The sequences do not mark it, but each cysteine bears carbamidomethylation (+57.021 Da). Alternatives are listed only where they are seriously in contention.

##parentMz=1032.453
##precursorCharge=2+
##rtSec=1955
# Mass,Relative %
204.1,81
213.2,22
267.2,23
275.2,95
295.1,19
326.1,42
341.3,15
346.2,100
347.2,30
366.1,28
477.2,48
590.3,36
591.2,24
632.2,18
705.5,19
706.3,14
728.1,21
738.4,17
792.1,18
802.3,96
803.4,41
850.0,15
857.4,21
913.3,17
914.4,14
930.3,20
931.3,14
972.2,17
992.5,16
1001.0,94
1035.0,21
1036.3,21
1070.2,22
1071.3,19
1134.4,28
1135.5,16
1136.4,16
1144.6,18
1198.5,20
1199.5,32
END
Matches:
1. M[+15.9949]FACEHENVQPDLMAAGK (firm)
PTMs: oxidation on M1 | Chemical formula: C86H134N24O29S3 | Calculated monoisotopic mass: 2062.8911 Da | Share of listed intensity explained: 57% | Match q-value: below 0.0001 | Taxon: Bacillus subtilis | Order not shown by the fragments: M1-F2, C4-H6, E7-V9, P11-D12, G17-K18
Fragment ions:
| m/z | ion |
|---|---|
| 204.1 | y2 |
| 267.2 | a2 |
| 275.2 | y3 |
| 295.1 | b2 |
| 346.2 | y4 |
| 366.1 | b3 |
| 477.2 | y5 |
| 590.3 | y6 |
| 705.5 | y7 or y13++ |
| 792.1 | b6 |
| 802.3 | y8 |
| 803.4 | y8 13C |
| 850.0 | y15++ |
| 913.3 | y9-NH3 |
| 930.3 | y9 |
| 931.3 | y9 13C |
| 1134.4 | b9 |
| 1135.5 | b9 13C |

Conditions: The sample was prepared from Bacillus subtilis subsp. subtilis NCIB 3610 = ATCC 6051 = DSM 10. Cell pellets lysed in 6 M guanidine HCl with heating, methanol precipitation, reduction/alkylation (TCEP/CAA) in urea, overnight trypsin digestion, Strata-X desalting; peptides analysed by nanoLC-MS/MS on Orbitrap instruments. Sample conditions: strain: NCIB 3610; material: pellicle biofilm cells; time: 28 h. Protease used: trypsin. Ion dissociation was performed by HCD. Expect fragment mass errors of up to 0.5 m/z.